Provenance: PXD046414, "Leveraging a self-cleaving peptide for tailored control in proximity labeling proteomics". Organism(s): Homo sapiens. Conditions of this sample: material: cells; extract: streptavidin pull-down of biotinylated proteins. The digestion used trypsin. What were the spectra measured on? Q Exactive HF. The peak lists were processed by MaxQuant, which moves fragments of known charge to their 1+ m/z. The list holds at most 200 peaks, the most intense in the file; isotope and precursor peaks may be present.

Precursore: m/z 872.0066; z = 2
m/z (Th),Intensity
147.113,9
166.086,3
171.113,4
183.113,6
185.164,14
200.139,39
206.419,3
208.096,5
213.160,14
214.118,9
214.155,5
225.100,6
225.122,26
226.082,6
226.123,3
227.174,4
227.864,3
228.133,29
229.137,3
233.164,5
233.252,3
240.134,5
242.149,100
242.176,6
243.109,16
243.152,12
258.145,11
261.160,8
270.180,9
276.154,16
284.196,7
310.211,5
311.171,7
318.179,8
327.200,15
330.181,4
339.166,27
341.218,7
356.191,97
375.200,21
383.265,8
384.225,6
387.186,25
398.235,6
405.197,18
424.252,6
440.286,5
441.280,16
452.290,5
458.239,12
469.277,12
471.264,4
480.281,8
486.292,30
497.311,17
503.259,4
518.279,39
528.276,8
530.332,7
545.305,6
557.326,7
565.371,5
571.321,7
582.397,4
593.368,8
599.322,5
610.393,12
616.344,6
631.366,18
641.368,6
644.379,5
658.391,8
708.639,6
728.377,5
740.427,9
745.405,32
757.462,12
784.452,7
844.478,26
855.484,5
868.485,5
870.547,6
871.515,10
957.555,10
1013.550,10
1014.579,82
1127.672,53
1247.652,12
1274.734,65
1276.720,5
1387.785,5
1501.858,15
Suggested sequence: LQNIFLGLVNIIEEK
P(correct): 99%
Modified residues: none
Error: +0.5 ppm
Intensity explained: 75%
Bond coverage: 13 of 14
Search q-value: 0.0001
From protein: U2 snRNP-associated SURP motif-containing protein (U2SURP, O15042)
Protein's organism: Homo sapiens
Observed mass: 1741.999 Da
Matched peaks: 147.113 is y1+ | 171.113 is internal LG | 185.164 is internal LV-CO | 200.139 is internal NI-CO | 213.160 is internal LV | 214.118 is internal VN | 214.155 is a2+ | 225.122 is b2-NH3+ | 226.123 is b2-NH3+ isotope | 227.174 is internal II | 228.133 is internal NI | 229.137 is internal NI isotope | 233.164 is internal IF-CO | 242.149 is b2+ | 243.109 is internal QN | 243.152 is b2+ isotope | 258.145 is y2-H2O+ | 261.160 is internal IF | 270.180 is internal GLV | 276.154 is y2+ | 284.196 is internal LGL | 318.179 is internal FLG | 327.200 is internal LVN | 339.166 is b3-NH3+ | 341.218 is internal NII | 356.191 is b3+ | 375.200 is internal NIF | 383.265 is internal LGLV | 384.225 is internal GLVN | 387.186 is y3-H2O+ | 405.197 is y3+ | 440.286 is internal LVNI | 441.280 is a4+ | 469.277 is b4+ | 503.259 is internal QNIF | 518.279 is y4+ | 599.322 is b5-NH3+ | 616.344 is b5+ | 631.366 is y5+ | 728.377 is y6-NH3+ | 745.405 is y6+ | 844.478 is y7+ | 957.555 is y8+ | 1014.579 is y9+ | 1127.672 is y10+ | 1274.734 is y11+ | 1501.858 is y13+